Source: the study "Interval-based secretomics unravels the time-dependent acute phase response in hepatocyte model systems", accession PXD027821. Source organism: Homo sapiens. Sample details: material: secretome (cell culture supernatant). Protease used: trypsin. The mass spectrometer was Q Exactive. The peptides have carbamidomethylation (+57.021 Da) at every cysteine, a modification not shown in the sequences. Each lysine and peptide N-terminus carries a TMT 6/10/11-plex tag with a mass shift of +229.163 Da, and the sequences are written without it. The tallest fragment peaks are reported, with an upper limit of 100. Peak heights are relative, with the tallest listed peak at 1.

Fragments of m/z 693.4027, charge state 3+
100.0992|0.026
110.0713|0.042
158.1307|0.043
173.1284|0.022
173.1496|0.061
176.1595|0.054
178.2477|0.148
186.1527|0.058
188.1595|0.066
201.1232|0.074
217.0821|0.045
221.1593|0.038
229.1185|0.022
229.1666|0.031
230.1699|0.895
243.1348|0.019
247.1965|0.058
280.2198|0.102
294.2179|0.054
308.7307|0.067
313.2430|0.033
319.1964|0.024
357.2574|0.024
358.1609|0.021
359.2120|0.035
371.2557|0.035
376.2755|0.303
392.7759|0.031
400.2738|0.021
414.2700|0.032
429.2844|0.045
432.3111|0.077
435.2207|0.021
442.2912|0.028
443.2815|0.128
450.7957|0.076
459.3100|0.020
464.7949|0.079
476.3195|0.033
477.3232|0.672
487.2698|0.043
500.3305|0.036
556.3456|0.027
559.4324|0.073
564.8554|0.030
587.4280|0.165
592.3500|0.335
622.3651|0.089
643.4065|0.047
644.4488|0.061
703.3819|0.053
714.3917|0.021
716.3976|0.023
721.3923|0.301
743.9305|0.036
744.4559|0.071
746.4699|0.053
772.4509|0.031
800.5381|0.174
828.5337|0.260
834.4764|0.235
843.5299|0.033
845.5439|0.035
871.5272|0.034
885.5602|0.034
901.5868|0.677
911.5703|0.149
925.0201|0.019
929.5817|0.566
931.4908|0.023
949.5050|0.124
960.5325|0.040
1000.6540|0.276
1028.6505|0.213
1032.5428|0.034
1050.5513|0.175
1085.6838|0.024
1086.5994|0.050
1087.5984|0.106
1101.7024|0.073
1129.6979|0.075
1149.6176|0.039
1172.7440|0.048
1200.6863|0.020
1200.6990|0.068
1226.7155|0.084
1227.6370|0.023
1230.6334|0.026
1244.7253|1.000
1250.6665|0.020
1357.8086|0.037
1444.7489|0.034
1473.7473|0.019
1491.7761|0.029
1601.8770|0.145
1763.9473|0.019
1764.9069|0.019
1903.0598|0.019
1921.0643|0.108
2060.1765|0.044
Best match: KGPSTVTDLEDTK (almost certain, 99%)
Mods: only the fixed ones
Molecular formula: C82[13C]12H159N18[15N]3O30
Monoisotopic mass: 2077.1875 Da
Precursor mass error: -0.6 ppm
Explained intensity: 74%
Neutral mass: 2077.186 Da
Order not fixed by the main ion series: none
Explained peaks: {"TV-28 internal": 173.1284, "TV internal": 201.1232, "TD internal": 217.0821, "DL internal": 229.1185, "cleaved tag": 230.1699, "LE internal": 243.1348, "b1(2+)": 294.2179, "DLE internal": 358.1609, "b3(2+)": 371.2557, "y1": 376.2755, "y2-18": 459.3100, "y2": 477.3232, "b7-18(2+)": 556.3456, "a1": 559.4324, "b1": 587.4280, "y3": 592.3500, "b2": 644.4488, "y4-18": 703.3819, "y4": 721.3923, "b10(2+)": 743.9305, "a4": 800.5381, "b4": 828.5337, "y5": 834.4764, "a5": 901.5868, "b5-18": 911.5703, "b5": 929.5817, "y6-18": 931.4908, "y6": 949.5050, "a6": 1000.6540, "b6": 1028.6505, "y7-18": 1032.5428, "y7": 1050.5513, "a7": 1101.7024, "b7": 1129.6979, "y8": 1149.6176, "b8-18": 1226.7155, "b8": 1244.7253, "y9": 1250.6665, "b9": 1357.8086, "y12": 1491.7761, "b11": 1601.8770}